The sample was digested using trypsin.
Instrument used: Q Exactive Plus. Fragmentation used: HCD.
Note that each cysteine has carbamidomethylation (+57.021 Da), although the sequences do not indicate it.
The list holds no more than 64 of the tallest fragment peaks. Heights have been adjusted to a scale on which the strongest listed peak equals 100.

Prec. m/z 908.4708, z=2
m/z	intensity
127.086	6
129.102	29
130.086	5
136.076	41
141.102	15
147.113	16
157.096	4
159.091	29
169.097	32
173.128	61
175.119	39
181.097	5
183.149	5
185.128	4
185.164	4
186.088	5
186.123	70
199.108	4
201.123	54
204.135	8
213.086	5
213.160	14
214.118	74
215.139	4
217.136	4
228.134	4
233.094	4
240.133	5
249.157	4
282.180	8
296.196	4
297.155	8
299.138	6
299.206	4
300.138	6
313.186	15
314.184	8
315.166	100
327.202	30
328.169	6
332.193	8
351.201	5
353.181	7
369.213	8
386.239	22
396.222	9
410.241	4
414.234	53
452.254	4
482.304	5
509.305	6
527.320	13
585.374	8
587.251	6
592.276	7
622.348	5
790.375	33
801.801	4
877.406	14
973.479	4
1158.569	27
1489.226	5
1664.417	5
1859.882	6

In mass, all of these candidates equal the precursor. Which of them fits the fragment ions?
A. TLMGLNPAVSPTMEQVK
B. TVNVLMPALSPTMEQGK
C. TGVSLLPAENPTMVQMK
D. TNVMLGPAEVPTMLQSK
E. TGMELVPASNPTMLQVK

Answer: B
b and y ions matched to peaks: 2 for A, 10 for B, 1 for C, 3 for D and 1 for E.

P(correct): 99%
Peaks accounted for: y(1) +K at 147.113 | y(2) +G at 204.135 | y(3) +Q at 332.193 | y(5) +ME at 592.276 | y(7) +PT at 790.375 | y(8) +S at 877.406 | b(2) +TV at 201.123 | b(3) +N at 315.166 | b(4) +V at 414.234 | b(5) +L at 527.320 | y(1)-H2O at 129.102 | y(1)-NH3 at 130.086 | y(2)-H2O at 186.123 | y(3)-H2O at 314.184 | b(3)-H2O at 297.155 | b(4)-H2O at 396.222 | b(5)-H2O at 509.305 | a(2) at 173.128 | a(4) at 386.239 | internal-PA-CO at 141.102 | internal-PA at 169.097 | internal-PT-H2O at 181.097 | internal-AL at 185.128 | internal-VL-CO at 185.164 | internal-QG at 186.088 | internal-PT at 199.108 | internal-VL at 213.160 | internal-VN at 214.118 | internal-TM at 233.094 | internal-PAL at 282.180 | internal-MPA at 300.138 | internal-VNV at 313.186 | internal-NVL at 327.202 | internal-PALS at 369.213 | internal-PTMEQ at 587.251